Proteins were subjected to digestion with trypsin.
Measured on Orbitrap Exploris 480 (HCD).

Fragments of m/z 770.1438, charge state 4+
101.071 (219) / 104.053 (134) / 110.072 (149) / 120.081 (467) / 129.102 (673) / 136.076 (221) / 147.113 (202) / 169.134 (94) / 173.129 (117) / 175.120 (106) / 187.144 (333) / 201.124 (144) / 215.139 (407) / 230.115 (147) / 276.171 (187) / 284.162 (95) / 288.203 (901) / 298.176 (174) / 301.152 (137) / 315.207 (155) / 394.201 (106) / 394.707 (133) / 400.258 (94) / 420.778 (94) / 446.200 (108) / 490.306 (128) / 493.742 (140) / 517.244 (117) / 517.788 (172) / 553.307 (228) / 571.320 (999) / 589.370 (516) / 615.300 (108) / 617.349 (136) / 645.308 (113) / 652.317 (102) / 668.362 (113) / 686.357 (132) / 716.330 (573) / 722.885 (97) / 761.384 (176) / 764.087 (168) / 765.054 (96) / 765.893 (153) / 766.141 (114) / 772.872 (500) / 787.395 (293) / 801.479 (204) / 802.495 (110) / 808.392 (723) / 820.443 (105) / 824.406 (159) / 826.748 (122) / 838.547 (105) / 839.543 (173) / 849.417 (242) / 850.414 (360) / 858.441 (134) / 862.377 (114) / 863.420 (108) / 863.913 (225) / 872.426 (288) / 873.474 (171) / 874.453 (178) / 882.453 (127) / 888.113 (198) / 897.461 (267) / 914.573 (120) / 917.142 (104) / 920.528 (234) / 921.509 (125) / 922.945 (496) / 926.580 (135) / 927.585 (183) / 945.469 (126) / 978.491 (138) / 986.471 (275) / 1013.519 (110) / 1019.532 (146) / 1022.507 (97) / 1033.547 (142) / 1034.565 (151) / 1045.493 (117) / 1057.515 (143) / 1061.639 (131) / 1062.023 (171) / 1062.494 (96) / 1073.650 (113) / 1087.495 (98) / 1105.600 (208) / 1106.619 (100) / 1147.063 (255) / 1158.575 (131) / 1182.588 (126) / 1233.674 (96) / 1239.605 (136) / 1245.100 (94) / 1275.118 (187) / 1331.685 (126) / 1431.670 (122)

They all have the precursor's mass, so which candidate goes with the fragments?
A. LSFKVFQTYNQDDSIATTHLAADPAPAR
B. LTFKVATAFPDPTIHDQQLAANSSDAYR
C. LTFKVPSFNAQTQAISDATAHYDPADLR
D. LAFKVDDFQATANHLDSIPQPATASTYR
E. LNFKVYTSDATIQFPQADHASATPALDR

C, sequence LTFKVPSFNAQTQAISDATAHYDPADLR. Matched b and y fragment ions: 2 for A, 7 for B, 28 for C, 1 for D and 2 for E.

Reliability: secure
Ion assignments:
101.07 → immonium Q
110.07 → immonium H
120.08 → immonium F
136.08 → immonium Y
173.13 → internal IS-28
175.12 → y1
187.14 → a2
201.12 → internal IS
215.14 → b2
230.12 → internal QT
276.17 → internal FK
284.16 → internal VPS
288.20 → y2
301.15 → internal AQT
490.31 → b4
493.74 → y8(2+)
517.24 → internal PSFNA
517.79 → b9(2+)
553.31 → b10(2+)
571.32 → y5
589.37 → b5
615.30 → y11(2+)
686.36 → y6
716.33 → y13(2+)
722.89 → b13-18(2+)
765.89 → prec-17(4+)
766.14 → prec-17(4+) iso1
772.87 → y14(2+)
808.39 → y15(2+)
849.42 → y7
863.42 → y24(3+)
863.91 → y16-17(2+)
872.43 → y16(2+)
920.53 → b8
922.95 → y17(2+)
986.47 → y8
1022.51 → y19(2+)
1034.57 → b9
1057.52 → y9
1105.60 → b10
1158.58 → y10
1233.67 → b11
1245.10 → y23(2+)
1431.67 → y13